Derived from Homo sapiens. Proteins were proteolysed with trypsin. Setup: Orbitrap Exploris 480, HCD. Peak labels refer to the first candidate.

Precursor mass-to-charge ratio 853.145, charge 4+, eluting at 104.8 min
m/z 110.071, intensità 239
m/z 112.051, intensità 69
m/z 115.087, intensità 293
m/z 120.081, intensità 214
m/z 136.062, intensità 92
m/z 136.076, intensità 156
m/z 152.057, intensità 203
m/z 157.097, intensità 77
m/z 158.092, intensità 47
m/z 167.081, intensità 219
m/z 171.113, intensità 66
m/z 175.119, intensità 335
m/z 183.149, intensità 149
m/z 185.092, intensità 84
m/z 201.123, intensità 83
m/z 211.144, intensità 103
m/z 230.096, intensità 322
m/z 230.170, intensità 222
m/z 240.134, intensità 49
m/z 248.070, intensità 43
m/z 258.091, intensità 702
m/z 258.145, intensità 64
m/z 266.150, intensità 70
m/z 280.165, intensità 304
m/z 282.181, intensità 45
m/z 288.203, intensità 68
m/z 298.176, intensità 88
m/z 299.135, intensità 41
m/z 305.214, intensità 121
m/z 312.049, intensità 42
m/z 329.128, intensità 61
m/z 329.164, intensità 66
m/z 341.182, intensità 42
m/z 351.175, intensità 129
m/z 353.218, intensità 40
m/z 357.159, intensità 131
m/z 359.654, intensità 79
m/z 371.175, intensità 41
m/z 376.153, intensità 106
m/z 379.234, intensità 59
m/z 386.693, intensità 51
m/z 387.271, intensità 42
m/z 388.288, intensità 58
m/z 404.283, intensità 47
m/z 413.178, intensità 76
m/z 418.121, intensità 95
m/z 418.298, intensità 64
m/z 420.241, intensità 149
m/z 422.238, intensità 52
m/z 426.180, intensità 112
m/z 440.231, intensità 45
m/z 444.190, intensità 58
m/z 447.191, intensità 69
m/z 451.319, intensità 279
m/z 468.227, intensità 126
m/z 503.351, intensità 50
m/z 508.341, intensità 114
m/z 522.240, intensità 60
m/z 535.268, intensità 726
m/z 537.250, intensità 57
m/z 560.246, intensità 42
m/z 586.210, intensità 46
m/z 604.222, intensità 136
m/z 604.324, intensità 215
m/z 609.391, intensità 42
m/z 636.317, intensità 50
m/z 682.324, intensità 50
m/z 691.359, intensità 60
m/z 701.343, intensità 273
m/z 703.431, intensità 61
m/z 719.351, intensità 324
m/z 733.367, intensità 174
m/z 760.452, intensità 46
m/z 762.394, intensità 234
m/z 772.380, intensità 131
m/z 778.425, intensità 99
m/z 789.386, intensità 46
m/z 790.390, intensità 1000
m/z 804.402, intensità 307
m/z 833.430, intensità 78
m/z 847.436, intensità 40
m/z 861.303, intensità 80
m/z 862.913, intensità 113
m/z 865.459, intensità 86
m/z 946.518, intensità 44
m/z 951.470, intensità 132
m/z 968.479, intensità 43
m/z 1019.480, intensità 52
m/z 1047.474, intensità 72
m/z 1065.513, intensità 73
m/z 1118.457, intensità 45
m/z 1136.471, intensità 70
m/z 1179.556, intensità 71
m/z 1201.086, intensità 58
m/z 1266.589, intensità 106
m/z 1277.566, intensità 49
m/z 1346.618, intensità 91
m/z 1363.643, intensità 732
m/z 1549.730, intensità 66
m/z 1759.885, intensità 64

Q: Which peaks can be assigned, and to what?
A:
mz,ion
175.119,y1
288.203,y2
387.271,y3
604.324,y5
733.367,y6
804.402,y7
951.470,y8
1065.513,y9
1179.556,y10
1266.589,y11
1363.643,y12
682.324,y12++
1549.730,y14
1759.885,y16
420.241,b1
535.268,b2
719.351,b4
790.390,b5
1047.474,b7
158.092,y1-NH3
1346.618,y12-NH3
701.343,b4-H2O
772.380,b5-H2O
691.359,a4
762.394,a5
1019.480,a7
157.097,int(PS-CO)
167.081,int(PS-H2O)
183.149,int(PL-CO)
185.092,int(PS)
201.123,int(LS)
211.144,int(PL)
230.096,int(PC(cam)-CO)
248.070,int(SC(cam))
258.091,int(PC(cam))
280.165,int(PLS-H2O)
298.176,int(PLS)
299.135,int(PSN)
329.128,int(APC(cam))
357.159,int(PC(cam)V)
371.175,int(C(cam)PL)
413.178,int(PSNN)
418.121,int(C(cam)PC(cam))
444.190,int(PC(cam)VS)
468.227,int(PC(cam)PL)
560.246,int(PSNNF)
604.222,int(PC(cam)VSC(cam))
120.081,imm F
305.214,tag ion

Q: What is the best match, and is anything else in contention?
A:
#1 (tmtpro)-DDPSAPC(cam)VSC(cam)PC(cam)PLSVPSNNFAEGC(cam)VLR (confident)